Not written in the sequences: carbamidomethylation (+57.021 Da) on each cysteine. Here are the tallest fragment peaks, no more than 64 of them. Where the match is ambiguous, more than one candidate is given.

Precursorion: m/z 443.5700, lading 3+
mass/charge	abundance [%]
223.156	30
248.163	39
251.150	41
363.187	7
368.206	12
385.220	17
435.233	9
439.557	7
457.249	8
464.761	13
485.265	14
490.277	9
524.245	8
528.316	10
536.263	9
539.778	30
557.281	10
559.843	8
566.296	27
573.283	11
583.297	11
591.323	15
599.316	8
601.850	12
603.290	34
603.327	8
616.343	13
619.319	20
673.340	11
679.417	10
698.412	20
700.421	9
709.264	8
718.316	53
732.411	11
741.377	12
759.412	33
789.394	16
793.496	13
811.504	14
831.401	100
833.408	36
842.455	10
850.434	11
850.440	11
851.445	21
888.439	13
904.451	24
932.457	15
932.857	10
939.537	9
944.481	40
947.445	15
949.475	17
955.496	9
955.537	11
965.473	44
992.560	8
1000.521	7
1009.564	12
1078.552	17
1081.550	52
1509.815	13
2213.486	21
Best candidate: HIIDSFRPDTK
Match confidence: 0.99
PTMs: none; Elemental formula: C59H93N17O18; Monoisotopic mass: 1327.6884 Da; Cleavages seen: 8 of 10
Fragment matches: b9 (1081.55), y8 (965.47), b2 (251.15), y2 (248.16), y7-NH3 (833.41), y9 2+ (539.78), a2 (223.16), b5 (566.30), b7-H2O (851.45), y9 (1078.55), b8-NH3 (949.48), y8-H2O (947.45), y5 (616.34), y7 (850.44), b10-NH3 2+ (583.30), b7 2+ (435.23), y5-NH3 (599.32), y3 (363.19)

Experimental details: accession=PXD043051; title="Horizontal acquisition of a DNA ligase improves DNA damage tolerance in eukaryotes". Sample: Adineta vaga. Sample conditions: material: whole animal soluble protein extract. Digestion was done with trypsin. Instrument of acquisition: timsTOF Pro.